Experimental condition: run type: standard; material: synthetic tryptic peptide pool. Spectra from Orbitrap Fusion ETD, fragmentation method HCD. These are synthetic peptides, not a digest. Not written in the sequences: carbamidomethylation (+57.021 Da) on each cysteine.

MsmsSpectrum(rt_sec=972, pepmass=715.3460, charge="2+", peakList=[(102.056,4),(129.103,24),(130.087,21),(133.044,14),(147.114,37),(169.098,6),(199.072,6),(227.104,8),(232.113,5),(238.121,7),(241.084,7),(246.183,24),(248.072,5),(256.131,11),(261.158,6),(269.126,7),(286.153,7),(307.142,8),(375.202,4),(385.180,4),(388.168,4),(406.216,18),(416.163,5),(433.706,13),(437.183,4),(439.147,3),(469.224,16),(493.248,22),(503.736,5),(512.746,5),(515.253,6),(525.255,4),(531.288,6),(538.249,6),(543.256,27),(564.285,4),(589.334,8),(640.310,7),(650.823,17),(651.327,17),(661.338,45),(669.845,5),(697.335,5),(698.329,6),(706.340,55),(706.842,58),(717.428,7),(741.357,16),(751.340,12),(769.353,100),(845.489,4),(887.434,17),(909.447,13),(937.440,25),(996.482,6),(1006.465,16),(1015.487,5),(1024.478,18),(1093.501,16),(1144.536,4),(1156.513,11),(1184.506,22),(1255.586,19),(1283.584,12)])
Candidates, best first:
  EREGAPEPASCVK (secure, 99%)
Formula: C58H96N18O22S; Monoisotopic mass: 1428.6667 Da; Precursor mass error: +7.5 ppm; Cleavages seen: 11 of 12; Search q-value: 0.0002; Residues whose order the peaks leave open: G4-A5
Fragment annotation: 147.114: y1, 246.183: y2, 406.216: y3, 493.248: y4, 564.285: y5, 661.338: y6, 887.434: y8, 1015.487: y10, 1144.536: y11, 650.823: y12++, 286.153: b2, 543.256: b5, 640.310: b6, 769.353: b7, 385.180: b7++, 433.706: b8++, 937.440: b9, 469.224: b9++, 1024.478: b10, 512.746: b10++, 1184.506: b11, 1283.584: b12, 129.103: y1-H2O, 130.087: y1-NH3, 269.126: b2-NH3, 751.340: b7-H2O, 1006.465: b10-H2O, 503.736: b10-H2O++, 102.056: a1, 515.253: a5, 741.357: a7, 909.447: a9, 996.482: a10, 1156.513: a11, 1255.586: a12, 706.340: precursor-H2O++, 169.098: int(AP), 227.104: int(PE), 238.121: int(PAS-H2O), 248.072: int(SC), 256.131: int(PAS), 416.163: int(PASC), 133.044: imm(C(cam)), 651.327: y12++ iso1, 706.842: precursor-H2O++ iso1